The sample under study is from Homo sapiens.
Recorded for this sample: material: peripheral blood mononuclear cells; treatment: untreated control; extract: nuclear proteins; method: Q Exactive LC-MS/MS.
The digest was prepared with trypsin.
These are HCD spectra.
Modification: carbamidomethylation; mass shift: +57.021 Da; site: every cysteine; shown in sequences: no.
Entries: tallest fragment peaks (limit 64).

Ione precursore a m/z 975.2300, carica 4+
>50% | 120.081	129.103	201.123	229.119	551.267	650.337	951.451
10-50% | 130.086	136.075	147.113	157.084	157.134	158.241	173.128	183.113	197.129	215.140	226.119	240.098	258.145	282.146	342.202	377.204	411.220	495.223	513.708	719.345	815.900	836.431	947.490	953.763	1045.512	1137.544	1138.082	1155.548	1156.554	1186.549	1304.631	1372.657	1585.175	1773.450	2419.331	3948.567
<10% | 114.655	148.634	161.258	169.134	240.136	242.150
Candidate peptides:
- IDLAGSSLSGILDKDLSDRSNDIDLEGFDSVVSSTEK: 90%
Calculated monoisotopic mass: 3896.9015 Da | Mass error: -2.7 ppm | Backbone bonds with an ion: 9 of 36 | From protein: SH3 domain-containing kinase-binding protein 1 (SH3KBP1, Q96B97) | Residues: 439-475 | Protein's organism: Homo sapiens | Precursor neutral mass: 3896.891 Da | Residues the ladder does not order: I1-D2, A4-E26, G27-F28, S30-V31, T35-E36
Fragment annotation:
147.11 y1
377.20 y3
551.27 y5
650.34 y6
836.43 y8
951.45 y9
1155.55 y11
229.12 b2
342.20 b3
129.10 y1-H2O
130.09 y1-NH3
258.15 y2-H2O
1137.54 y11-H2O
201.12 a2
242.15 LAG internal
120.08 imm. F
1156.55 y11 13C